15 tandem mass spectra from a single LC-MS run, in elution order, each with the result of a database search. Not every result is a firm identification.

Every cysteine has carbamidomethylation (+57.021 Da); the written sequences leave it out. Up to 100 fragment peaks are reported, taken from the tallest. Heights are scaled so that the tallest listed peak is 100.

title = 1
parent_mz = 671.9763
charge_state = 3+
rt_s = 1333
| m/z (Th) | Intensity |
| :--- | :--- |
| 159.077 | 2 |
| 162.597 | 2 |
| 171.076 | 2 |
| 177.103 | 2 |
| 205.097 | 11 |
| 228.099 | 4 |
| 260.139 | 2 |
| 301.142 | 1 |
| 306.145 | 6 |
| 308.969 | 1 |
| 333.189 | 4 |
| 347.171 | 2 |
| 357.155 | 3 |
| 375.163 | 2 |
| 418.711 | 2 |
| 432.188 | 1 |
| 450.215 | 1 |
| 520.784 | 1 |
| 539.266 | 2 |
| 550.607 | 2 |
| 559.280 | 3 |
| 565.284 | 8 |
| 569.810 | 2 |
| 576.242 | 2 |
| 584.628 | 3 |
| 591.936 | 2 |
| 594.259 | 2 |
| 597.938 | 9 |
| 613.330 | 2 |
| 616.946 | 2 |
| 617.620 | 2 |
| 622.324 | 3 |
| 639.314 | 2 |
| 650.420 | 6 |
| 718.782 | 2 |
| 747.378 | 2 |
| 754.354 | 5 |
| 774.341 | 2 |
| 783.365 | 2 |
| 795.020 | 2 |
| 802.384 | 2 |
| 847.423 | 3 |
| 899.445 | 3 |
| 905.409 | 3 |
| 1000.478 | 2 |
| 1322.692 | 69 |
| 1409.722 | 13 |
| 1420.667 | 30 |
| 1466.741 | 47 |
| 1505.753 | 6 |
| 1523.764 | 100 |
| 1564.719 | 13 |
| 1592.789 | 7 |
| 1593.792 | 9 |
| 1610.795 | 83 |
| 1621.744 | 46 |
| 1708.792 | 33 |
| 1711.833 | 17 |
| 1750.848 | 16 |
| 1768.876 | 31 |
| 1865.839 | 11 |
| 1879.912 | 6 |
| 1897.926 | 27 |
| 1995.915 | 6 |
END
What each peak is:
159.077  internal GT
177.103  a2
205.097  b2
306.145  b3
333.189  y3
375.163  b4-H2O
432.188  b5-H2O
539.266  y5-H3PO4
569.810  y11-H3PO4²⁺
576.242  b7-H2O
613.330  y12-H3PO4²⁺
639.314  p-H3PO4³⁺
754.354  y14²⁺
905.409  y18²⁺
1322.692  y13-H3PO4
1409.722  y14-H3PO4
1420.667  y13
1466.741  y15-H3PO4
1523.764  y16-H3PO4
1564.719  y15
1610.795  y17-H3PO4
1621.744  y16
1708.792  y17
1711.833  y18-H3PO4
1768.876  y19-H3PO4
Leading candidate: FGTSGGSPSVGVTSRHS[Phospho]TGR, probability 70% / FGTSGGSPSVGVTS[Phospho]RHSTGR, probability 15% / FGTSGGSPSVGVT[Phospho]SRHSTGR, probability 10%

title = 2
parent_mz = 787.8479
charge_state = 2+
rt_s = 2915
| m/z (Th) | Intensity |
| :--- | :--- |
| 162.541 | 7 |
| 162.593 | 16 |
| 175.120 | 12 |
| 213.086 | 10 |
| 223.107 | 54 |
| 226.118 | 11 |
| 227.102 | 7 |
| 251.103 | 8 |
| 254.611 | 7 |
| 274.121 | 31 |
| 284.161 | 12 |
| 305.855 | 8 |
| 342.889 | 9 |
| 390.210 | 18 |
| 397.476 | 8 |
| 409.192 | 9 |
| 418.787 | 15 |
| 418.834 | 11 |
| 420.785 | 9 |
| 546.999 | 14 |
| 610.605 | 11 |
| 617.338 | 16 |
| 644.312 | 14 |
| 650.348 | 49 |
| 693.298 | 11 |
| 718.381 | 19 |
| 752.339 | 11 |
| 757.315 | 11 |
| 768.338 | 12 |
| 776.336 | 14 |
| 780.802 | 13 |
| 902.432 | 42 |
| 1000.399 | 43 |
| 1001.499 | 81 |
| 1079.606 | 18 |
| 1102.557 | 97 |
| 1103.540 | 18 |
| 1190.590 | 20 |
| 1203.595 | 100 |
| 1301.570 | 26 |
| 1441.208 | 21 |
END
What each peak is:
175.120  y1
274.121  b2
390.210  y3
617.338  y5
644.312  b6-H3PO4
718.381  y6
902.432  y8-H3PO4
1000.399  y8
1001.499  y9-H3PO4
1102.557  y10-H3PO4
1203.595  y11-H3PO4
1301.570  y11
Leading candidate: ICTTVS[Phospho]DTNIQSR, probability 98%
PTMs: phosphorylation on S6
Explained intensity: 54%
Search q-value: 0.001

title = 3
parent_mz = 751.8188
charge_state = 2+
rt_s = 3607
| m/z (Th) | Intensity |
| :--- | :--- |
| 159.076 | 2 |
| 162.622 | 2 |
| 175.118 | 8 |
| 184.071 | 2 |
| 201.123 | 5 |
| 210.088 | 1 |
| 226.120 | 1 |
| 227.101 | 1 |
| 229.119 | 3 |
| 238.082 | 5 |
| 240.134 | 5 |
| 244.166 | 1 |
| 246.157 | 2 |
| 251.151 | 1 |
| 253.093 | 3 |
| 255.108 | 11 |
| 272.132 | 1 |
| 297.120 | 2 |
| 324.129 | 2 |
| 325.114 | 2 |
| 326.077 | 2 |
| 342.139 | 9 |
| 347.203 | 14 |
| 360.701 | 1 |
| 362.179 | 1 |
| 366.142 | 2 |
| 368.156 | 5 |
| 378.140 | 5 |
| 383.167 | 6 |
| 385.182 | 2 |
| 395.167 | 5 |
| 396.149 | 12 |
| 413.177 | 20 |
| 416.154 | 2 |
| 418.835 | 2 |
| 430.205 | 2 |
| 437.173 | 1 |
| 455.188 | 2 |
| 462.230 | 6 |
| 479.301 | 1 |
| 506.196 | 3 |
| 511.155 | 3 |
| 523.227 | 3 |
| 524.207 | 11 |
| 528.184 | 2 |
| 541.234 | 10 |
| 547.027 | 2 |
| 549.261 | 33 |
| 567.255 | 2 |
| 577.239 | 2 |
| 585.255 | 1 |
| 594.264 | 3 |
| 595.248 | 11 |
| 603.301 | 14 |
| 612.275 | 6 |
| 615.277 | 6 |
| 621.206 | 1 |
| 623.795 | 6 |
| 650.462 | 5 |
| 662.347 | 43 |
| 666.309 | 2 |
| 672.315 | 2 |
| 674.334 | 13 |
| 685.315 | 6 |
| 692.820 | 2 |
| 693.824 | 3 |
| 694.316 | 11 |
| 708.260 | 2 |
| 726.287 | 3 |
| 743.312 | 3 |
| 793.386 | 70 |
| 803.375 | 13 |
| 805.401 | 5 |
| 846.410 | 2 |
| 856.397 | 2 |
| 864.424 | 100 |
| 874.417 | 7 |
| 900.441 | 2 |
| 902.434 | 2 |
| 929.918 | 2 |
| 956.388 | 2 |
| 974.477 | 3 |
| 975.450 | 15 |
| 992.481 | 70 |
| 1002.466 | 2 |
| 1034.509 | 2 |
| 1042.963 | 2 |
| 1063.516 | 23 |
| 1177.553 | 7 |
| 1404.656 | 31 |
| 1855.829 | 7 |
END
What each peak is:
159.076  b2
175.118  y1
201.123  internal LS
246.157  y2
326.077  b3
342.139  b4-H3PO4
347.203  y3
385.182  internal NAQA
413.177  b5-H3PO4
462.230  y4
511.155  b5
541.234  b6-H3PO4
549.261  y5
612.275  b7-H3PO4
621.206  b6-H2O
623.795  y12-H3PO4²⁺
662.347  y6
743.312  p-NH3²⁺
793.386  y7
846.410  y8-H2O
856.397  b9-H3PO4
864.424  y8
974.477  y9-H2O
975.450  y9-NH3
992.481  y9
1063.516  y10
1177.553  y11
Leading candidate: TGS[Phospho]NAQAMLSDTAR, probability 98%
PTMs: phosphorylation on S3
Explained intensity: 63%
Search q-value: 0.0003

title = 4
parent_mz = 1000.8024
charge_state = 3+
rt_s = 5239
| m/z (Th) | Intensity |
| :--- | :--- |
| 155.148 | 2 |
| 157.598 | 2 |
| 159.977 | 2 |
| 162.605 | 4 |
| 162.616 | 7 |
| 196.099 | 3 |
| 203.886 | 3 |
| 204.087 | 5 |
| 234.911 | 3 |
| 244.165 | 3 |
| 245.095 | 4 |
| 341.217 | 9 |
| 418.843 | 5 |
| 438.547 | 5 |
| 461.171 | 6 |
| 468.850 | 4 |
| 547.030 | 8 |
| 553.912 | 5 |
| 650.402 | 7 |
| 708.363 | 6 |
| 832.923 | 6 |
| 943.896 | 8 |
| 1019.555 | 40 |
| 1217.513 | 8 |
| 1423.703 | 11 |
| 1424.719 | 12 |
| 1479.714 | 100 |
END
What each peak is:
244.165  y2
245.095  internal PM[Oxidation]
341.217  y3
461.171  internal PM[Oxidation]ES
1019.555  y9
1423.703  b13-H3PO4
1479.714  y13
Leading candidate: VVEEFEEKAPS[Phospho]PVPM[Oxidation]ESPPNIQEPPK, probability 60% / something else, probability 40%

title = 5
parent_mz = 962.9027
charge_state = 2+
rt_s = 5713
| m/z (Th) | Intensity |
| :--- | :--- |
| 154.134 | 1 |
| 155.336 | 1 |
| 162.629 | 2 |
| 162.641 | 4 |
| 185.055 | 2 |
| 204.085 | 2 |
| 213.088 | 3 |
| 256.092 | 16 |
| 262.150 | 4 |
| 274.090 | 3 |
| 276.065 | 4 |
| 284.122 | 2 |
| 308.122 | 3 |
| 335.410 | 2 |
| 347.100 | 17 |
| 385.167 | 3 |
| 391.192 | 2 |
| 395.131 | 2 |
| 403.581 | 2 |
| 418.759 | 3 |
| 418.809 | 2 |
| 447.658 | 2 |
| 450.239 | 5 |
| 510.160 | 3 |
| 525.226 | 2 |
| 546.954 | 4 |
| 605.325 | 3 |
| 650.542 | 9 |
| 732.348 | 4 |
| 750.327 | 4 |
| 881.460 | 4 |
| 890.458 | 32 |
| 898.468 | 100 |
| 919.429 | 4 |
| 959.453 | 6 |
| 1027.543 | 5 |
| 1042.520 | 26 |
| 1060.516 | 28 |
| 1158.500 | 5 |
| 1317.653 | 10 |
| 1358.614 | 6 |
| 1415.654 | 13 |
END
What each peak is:
262.150  y2
276.065  b2
308.122  internal YGS
347.100  b3
391.192  y3
510.160  b4
605.325  y5
890.458  y8
1060.516  y10-H3PO4
1158.500  y10
1317.653  y13-H3PO4
1358.614  y12
1415.654  y13
Leading candidate: DCAYGSITS[Phospho]PTSTLESR, probability 85% / DCAYGSIT[Phospho]SPTSTLESR, probability 10%
PTMs: phosphorylation on S9
Explained intensity: 37%

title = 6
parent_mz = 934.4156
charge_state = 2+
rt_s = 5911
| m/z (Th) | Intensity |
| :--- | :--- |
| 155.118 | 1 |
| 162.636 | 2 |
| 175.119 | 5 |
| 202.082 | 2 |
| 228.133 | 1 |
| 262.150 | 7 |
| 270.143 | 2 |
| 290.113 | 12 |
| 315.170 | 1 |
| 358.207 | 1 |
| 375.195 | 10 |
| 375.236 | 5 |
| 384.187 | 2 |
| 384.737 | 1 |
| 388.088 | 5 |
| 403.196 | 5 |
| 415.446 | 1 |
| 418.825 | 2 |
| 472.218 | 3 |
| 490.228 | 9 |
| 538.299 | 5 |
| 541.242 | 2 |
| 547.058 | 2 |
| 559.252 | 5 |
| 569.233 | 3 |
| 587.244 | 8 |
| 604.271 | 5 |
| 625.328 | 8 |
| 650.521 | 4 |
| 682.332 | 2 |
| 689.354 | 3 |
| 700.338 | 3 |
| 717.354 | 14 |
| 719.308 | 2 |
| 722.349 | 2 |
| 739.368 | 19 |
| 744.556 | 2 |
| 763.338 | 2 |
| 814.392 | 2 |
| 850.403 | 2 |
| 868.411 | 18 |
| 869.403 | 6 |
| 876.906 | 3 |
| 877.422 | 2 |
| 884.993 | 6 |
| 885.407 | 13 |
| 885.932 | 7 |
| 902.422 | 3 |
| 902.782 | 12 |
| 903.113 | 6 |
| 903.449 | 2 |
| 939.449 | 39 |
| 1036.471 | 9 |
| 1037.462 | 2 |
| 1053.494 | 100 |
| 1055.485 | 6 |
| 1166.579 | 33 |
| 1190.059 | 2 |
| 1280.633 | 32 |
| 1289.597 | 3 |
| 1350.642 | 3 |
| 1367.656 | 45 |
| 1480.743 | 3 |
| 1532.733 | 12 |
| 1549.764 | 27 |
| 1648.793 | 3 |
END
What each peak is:
175.119  y1
202.082  internal SN
228.133  internal NI
262.150  y2
290.113  b3-H3PO4
358.207  y3-NH3
375.236  y3
388.088  b3
403.196  b4-H3PO4
490.228  b5-H3PO4
538.299  y4
604.271  b6-H3PO4
625.328  y5
717.354  b7-H3PO4
722.349  y6-NH3
739.368  y6
850.403  y7-H2O
868.411  y7
902.422  b9-H3PO4
939.449  y8
1036.471  y9-NH3
1053.494  y9
1166.579  y10
1280.633  y11
1350.642  y12-NH3
1367.656  y12
1480.743  y13
1549.764  y14-H3PO4
Leading candidate: YGS[Phospho]LSNINAENSYLSR, probability 99%
PTMs: phosphorylation on S3
Explained intensity: 74%
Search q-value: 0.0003

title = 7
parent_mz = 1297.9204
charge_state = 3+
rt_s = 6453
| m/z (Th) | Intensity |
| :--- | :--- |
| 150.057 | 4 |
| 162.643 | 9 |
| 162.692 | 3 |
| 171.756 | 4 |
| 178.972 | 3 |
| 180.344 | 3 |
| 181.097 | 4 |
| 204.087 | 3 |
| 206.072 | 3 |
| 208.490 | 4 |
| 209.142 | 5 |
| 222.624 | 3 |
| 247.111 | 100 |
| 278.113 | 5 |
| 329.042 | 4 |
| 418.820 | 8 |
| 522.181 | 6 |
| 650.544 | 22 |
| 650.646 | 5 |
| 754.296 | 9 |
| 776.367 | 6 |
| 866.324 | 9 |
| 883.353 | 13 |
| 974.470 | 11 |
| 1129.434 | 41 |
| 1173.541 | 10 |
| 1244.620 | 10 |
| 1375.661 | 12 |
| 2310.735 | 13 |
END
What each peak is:
150.057  y1
247.111  y2
278.113  internal YN
522.181  internal NYDE
754.296  internal PTYNYD
974.470  b9
1129.434  y9
1244.620  b12
1375.661  b13
Leading candidate: NPHVQQAAQQAAMGAAQGAVQGQQYSAAPTYNYDEPM, probability 60% / something else, probability 40%

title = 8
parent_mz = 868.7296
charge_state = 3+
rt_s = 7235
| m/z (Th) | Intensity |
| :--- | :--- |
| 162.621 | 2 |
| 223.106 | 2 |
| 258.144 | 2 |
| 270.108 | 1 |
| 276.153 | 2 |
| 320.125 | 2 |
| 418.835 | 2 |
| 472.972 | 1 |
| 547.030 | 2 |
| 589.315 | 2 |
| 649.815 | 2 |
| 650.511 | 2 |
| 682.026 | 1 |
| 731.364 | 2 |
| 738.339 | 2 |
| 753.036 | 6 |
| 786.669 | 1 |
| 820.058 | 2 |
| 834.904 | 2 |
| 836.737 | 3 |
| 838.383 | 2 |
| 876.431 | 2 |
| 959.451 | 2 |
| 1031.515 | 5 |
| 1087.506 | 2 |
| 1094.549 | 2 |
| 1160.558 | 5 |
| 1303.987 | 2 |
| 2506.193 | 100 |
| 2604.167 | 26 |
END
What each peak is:
223.106  a2
258.144  y2-H2O
276.153  y2
320.125  b3-H3PO4
589.315  y5
738.339  b13-H3PO4²⁺
838.383  b15-H3PO4²⁺
959.451  b17-H3PO4²⁺
1031.515  y9
1160.558  y10
2604.167  p
Leading candidate: SYS[Phospho]EAKDIIGYHEAEIEALEEK, probability 50% / S[Phospho]YSEAKDIIGYHEAEIEALEEK, probability 40%

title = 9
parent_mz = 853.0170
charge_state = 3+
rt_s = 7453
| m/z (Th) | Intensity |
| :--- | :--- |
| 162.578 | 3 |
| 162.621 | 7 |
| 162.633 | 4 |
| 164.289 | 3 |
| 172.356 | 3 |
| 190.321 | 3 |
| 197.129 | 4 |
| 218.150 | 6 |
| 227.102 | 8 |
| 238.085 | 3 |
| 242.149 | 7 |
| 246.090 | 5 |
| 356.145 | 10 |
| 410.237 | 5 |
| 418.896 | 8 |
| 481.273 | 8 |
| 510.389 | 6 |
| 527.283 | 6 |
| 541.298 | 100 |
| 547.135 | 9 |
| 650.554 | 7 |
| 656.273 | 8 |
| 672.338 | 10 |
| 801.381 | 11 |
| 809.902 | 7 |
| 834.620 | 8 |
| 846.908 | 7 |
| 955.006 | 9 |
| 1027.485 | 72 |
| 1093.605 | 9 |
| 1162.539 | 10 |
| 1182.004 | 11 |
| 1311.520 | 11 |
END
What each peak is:
218.150  y2
227.102  internal EP
242.149  b3
356.145  internal EPE
481.273  b6-H3PO4
541.298  y5
672.338  y6
801.381  y7
1027.485  y9
Leading candidate: AGLAS[Phospho]VFNEDDDSEPEEMPPEAK, probability 55% / AGLASVFNEDDDS[Phospho]EPEEMPPEAK, probability 35%

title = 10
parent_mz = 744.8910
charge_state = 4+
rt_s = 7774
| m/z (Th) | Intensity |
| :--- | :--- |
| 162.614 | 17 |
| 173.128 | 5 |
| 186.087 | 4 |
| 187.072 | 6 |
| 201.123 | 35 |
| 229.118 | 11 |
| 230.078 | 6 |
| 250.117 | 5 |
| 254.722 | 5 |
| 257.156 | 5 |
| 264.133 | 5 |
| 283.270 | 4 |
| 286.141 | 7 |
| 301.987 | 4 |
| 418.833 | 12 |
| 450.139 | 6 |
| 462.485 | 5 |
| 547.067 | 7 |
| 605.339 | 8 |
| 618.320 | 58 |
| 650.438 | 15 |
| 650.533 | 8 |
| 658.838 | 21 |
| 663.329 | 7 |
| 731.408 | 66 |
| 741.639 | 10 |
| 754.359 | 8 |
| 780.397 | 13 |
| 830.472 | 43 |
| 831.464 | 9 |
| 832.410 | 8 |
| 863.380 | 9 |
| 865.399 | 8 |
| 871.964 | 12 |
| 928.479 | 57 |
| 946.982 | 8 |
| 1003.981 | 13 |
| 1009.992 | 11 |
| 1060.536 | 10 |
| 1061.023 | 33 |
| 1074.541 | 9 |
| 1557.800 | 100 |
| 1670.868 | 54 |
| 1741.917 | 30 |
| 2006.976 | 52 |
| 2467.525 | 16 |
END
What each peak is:
173.128  internal LS-CO
186.087  internal AN
201.123  internal LS
229.118  b4-NH3²⁺
618.320  y5
731.408  y6
830.472  y7
928.479  b16²⁺
1074.541  b9
1557.800  b13
1670.868  b14
1741.917  b15
Leading candidate: [Gln->pyro-Glu]-QKHPDKEVEQLIELANYQVLSQQQK, probability 90%
PTMs: cyclisation to pyroglutamate on the N-terminus
Explained intensity: 56%
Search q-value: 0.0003

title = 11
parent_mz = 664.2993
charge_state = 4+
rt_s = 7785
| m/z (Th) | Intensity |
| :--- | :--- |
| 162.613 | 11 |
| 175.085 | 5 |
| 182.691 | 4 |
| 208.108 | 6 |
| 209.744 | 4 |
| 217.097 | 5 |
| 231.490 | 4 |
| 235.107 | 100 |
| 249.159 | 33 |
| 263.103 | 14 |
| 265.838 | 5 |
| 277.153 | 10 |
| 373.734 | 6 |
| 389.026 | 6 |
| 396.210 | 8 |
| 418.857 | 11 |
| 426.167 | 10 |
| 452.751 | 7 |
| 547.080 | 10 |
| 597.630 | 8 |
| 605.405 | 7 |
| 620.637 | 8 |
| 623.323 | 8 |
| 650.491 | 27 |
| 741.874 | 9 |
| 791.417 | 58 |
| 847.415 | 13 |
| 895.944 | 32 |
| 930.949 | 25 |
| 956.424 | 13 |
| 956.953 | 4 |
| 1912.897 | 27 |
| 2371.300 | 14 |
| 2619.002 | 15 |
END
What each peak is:
235.107  a2
249.159  internal YL-CO
263.103  b2
277.153  internal YL
396.210  y7²⁺
426.167  b3
452.751  y8²⁺
597.630  y16³⁺
623.323  y5
791.417  y7
847.415  y15²⁺
895.944  y16²⁺
Leading candidate: DFYLASS[Phospho]PPDSFLDDLPAHHTTK, probability 70% / DFYLAS[Phospho]SPPDSFLDDLPAHHTTK, probability 20%

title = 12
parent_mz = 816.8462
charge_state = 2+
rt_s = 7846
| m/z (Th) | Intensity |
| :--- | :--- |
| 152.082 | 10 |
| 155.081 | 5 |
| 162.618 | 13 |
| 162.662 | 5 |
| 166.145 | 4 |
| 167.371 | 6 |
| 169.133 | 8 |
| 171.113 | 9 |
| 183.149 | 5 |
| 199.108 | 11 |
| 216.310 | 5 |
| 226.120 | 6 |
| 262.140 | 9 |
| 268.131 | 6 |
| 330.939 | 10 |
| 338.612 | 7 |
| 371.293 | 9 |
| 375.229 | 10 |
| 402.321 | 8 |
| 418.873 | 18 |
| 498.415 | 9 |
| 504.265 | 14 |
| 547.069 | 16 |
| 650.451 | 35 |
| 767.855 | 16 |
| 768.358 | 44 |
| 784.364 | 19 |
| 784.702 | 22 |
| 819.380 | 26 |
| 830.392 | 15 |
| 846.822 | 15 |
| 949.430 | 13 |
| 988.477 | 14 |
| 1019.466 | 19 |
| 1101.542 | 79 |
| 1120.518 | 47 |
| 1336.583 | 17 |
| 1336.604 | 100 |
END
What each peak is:
171.113  a2
199.108  b2
262.140  y2
268.131  b3-H3PO4
375.229  y3
504.265  y4
767.855  p-H3PO4²⁺
819.380  y6
1019.466  y8
1120.518  y9
1336.604  y11-H3PO4
Leading candidate: TPS[Phospho]FTAEWEEIDK, probability 95%
PTMs: phosphorylation on S3
Explained intensity: 39%
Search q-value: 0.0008

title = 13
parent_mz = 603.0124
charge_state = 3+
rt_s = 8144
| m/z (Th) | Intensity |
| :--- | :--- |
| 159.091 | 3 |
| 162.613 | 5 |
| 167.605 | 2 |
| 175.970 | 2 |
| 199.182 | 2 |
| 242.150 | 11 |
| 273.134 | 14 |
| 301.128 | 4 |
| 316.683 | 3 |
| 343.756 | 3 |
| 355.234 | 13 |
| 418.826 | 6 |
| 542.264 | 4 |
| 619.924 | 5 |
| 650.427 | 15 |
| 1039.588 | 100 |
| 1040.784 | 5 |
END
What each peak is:
159.091  immonium W
242.150  internal LQ
273.134  a2
301.128  b2
355.234  internal LQL
542.264  b4
1039.588  y9
Leading candidate: NWLQLIPESVNPLKR, probability 60% / something else, probability 40%

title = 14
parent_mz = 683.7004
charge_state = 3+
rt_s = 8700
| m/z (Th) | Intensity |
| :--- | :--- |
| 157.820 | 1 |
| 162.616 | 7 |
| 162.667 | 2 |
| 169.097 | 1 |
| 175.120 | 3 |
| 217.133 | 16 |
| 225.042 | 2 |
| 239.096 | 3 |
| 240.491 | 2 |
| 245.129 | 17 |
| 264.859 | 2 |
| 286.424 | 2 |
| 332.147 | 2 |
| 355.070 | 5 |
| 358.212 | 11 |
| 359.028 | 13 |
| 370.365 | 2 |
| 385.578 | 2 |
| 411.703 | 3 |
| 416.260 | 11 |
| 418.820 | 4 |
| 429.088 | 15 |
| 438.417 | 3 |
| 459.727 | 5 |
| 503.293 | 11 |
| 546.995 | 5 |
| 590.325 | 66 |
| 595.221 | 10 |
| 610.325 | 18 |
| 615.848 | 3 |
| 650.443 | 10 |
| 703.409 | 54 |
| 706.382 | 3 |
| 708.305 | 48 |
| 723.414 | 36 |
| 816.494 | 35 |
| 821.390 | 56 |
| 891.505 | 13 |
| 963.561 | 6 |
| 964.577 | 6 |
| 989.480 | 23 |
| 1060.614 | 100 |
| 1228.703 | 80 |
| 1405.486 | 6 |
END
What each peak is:
169.097  internal PA
175.120  y1
217.133  internal PF-CO
245.129  internal PF
358.212  internal PFL
416.260  y4
459.727  b9²⁺
503.293  y5
590.325  y6
595.221  b6
610.325  b7-H3PO4
703.409  y7
708.305  b7
723.414  b8-H3PO4
816.494  y8
821.390  b8
891.505  b10-H3PO4
963.561  y9
989.480  b10
1060.614  y10
1228.703  y12
Leading candidate: KAS[Phospho]GGNLLPAPFLLSSGLAR, probability 99%
PTMs: phosphorylation on S3
Explained intensity: 86%
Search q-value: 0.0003

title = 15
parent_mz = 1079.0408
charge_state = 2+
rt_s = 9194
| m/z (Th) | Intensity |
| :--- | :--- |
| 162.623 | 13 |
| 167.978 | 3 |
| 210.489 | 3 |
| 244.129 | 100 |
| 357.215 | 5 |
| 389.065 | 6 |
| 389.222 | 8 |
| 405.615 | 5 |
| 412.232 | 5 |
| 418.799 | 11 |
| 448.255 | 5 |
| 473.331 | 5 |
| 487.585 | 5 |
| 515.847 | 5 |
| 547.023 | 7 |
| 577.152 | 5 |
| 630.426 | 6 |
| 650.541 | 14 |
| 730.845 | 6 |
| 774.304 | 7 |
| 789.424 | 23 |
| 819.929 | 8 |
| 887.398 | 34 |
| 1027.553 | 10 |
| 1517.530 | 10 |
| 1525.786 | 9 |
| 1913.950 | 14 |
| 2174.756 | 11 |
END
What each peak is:
244.129  y2
357.215  y3
412.232  b4-H3PO4
774.304  b6
789.424  b7-H3PO4
887.398  b7
1913.950  b17
Leading candidate: S[Phospho]RSVTYLPSGQGVLFQIPQ, probability 85% / something else, probability 15%
PTMs: phosphorylation on S1
Explained intensity: 55%

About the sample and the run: This sample is of Carassius carassius origin. Sample conditions: material: brain; extract: phosphopeptides (TiO2 enrichment). The digest was prepared with trypsin. Measurements were performed with Q Exactive as the instrument.